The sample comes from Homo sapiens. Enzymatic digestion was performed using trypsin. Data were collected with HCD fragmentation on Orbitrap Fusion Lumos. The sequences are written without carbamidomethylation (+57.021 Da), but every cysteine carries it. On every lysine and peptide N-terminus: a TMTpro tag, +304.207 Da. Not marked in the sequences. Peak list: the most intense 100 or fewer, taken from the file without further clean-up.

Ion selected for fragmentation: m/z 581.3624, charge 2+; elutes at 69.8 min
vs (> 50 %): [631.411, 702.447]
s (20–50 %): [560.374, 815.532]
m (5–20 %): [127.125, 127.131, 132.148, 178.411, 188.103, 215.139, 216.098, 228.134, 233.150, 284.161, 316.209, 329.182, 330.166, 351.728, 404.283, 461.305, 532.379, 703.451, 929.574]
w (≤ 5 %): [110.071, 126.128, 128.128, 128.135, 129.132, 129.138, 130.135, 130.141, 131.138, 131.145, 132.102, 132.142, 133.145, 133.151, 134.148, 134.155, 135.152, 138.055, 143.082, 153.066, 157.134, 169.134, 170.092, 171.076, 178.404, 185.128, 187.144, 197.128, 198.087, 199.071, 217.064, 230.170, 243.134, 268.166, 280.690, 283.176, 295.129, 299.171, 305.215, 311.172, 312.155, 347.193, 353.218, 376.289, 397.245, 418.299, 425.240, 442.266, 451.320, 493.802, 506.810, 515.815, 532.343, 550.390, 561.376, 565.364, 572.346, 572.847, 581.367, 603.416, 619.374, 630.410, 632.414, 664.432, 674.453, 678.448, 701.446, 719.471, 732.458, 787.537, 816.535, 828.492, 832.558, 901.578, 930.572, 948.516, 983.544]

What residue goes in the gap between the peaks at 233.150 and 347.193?
Taking the difference yields 114.043, in agreement with asparagine (N), residue mass 114.043.

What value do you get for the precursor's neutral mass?
With 1.00728 as the proton mass, (m/z − 1.00728) × 2 = 1160.710 Da.

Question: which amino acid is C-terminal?
Leucine or isoleucine, L/I.

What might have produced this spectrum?
VGVAALNTL 99%

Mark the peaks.
ion	m/z
b5	702.45
b4	631.41
b3	560.37
b6	815.53
y3-H2O	329.18
y2	233.15
b1	404.28
internal NT	216.10
b2	461.31
b7	929.57
y3-NH3	330.17
y2-H2O	215.14
b5 13C	703.45
a3	532.38
internal LN	228.13
internal NT-CO	188.10
reporter ion	132.15
reporter ion	127.13
reporter ion	127.13
a5	674.45
reporter ion	129.13
b4 13C	632.41
a6	787.54
reporter ion	129.14
reporter ion	130.14
reporter ion	134.16
reporter ion	134.15
reporter ion	135.15
internal AL-CO	157.13
reporter ion	133.15
reporter ion	128.13
reporter ion	132.14
tag ion	305.22
internal ALN	299.17
reporter ion	131.15
reporter ion	130.14
reporter ion	131.14
reporter ion	133.15
internal AL	185.13
internal NT-H2O	198.09
a1	376.29
b3 13C	561.38
reporter ion	128.14
reporter ion	126.13
a4	603.42
y4-H2O	442.27
a7	901.58
internal AA	143.08
b6 13C	816.54
b7 13C	930.57
precursor(2+)	581.37
y3	347.19

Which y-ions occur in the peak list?
y2 and y3.

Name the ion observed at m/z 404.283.
It is b1 at m/z 404.283: the first residue (V), charge 1+.